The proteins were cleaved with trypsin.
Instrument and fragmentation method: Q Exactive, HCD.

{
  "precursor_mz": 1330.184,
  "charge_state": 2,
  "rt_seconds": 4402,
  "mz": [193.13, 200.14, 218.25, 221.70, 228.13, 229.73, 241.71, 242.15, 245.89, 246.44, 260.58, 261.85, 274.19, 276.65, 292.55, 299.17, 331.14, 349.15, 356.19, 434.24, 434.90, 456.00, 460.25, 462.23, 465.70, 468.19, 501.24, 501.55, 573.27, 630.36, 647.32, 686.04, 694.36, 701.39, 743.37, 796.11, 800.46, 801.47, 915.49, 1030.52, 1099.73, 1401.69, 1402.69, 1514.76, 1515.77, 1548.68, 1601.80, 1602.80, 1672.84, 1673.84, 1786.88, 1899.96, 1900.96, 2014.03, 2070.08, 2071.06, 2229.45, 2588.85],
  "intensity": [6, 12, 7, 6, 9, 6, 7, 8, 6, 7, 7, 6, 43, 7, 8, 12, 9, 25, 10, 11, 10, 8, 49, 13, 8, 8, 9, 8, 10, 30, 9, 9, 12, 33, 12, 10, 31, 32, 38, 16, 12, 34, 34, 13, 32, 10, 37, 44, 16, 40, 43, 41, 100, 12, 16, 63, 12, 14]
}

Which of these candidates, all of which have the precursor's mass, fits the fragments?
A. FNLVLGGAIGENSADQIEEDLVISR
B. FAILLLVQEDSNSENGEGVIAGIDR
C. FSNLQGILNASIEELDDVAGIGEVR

Selected: C, FSNLQGILNASIEELDDVAGIGEVR. Ion types: b and y; matched: 2 for A, 3 for B and 17 for C.

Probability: 0.99
Peaks accounted for: 200.14 int. NL-CO; 228.13 int. NL; 242.15 int. LQ; 274.19 y2; 299.17 int. LQG; 331.14 b3-H2O; 349.15 b3; 356.19 int. NLQ; 434.24 a4; 460.25 y4; 462.23 b4; 573.27 b5-NH3; 630.36 y6; 647.32 b6; 701.39 y7; 743.37 b7-NH3; 800.46 y8; 801.47 y8+i; 915.49 y9; 1030.52 y10; 1401.69 y13; 1402.69 y13+i; 1514.76 y14; 1601.80 y15; 1602.80 y15+i; 1672.84 y16; 1786.88 y17; 1899.96 y18; 2070.08 y20